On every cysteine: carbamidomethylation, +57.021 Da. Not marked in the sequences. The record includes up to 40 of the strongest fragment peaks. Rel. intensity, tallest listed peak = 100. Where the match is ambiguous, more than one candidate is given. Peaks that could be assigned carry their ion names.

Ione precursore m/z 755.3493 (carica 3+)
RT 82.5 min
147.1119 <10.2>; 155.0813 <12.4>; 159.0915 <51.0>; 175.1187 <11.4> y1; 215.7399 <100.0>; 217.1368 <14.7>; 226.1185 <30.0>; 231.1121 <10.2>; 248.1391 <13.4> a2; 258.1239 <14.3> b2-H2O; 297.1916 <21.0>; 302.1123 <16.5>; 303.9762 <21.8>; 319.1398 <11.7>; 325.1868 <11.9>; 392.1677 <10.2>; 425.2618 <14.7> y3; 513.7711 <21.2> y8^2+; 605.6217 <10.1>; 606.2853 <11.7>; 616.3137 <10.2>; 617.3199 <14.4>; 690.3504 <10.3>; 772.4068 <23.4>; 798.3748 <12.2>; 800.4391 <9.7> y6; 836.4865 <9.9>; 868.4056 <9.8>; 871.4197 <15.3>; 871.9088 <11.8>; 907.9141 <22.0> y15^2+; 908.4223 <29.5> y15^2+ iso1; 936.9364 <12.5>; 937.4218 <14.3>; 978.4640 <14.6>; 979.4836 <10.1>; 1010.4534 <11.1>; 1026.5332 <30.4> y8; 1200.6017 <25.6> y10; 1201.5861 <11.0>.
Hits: {"QFSSPEDCLSSPEFLDHIR": "90%"}
Modifications: only the fixed ones | Share of listed intensity explained: 26% | Cleavages seen: 6 of 18 | Protein: Neuroglobin (NGB, Q6WZ19) | Position in protein: 48-66 | Order not shown by the fragments: Q1-S4, P5-L9, P12-E13, F14-D16, H17-I18

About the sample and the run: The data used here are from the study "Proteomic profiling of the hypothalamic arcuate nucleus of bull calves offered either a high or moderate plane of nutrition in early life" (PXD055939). This sample is of Bos taurus origin. The sample: material: hypothalamic arcuate nucleus. Enzymatic digestion was performed using trypsin. The measurements used Q Exactive HF as the mass spectrometer and HCD for fragmentation.